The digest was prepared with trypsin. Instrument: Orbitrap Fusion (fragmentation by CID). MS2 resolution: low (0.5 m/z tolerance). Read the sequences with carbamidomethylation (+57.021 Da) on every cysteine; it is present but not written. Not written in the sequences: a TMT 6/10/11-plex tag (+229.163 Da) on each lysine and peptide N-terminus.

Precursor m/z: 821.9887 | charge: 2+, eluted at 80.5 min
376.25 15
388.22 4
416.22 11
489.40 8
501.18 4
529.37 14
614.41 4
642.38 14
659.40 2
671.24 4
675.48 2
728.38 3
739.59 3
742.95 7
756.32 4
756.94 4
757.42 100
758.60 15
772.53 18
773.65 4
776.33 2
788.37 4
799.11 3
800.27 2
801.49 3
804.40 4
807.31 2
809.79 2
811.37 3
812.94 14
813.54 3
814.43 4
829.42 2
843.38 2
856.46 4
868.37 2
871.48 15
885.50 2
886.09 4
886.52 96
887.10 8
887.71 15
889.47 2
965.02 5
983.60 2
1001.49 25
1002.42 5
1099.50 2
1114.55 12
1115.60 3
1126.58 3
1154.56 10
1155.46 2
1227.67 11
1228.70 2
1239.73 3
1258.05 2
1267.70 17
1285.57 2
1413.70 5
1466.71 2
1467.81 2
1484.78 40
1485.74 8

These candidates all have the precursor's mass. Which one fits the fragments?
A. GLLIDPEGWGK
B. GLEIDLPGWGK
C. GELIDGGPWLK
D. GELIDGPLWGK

C, GELIDGGPWLK. A count of matched b and y ions gives 2 for A, 10 for B, 19 for C and 14 for D.

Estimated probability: 99%
What each peak is:
- 376.25: y1
- 489.40: y2
- 675.48: y3
- 772.53: y4
- 829.42: y5
- 886.52: y6
- 1001.49: y7
- 1114.55: y8
- 1227.67: y9
- 416.22: b2
- 529.37: b3
- 642.38: b4
- 757.42: b5
- 814.43: b6
- 871.48: b7
- 1154.56: b9
- 1267.70: b10
- 983.60: y7-H2O
- 388.22: a2
- 1126.58: a9
- 1239.73: a10
- 812.94: parent-H2O²⁺
- 758.60: b5 13C
- 773.65: y4 13C
- 1002.42: y7 13C
- 1115.60: y8 13C
- 1155.46: b9 13C
- 1228.70: y9 13C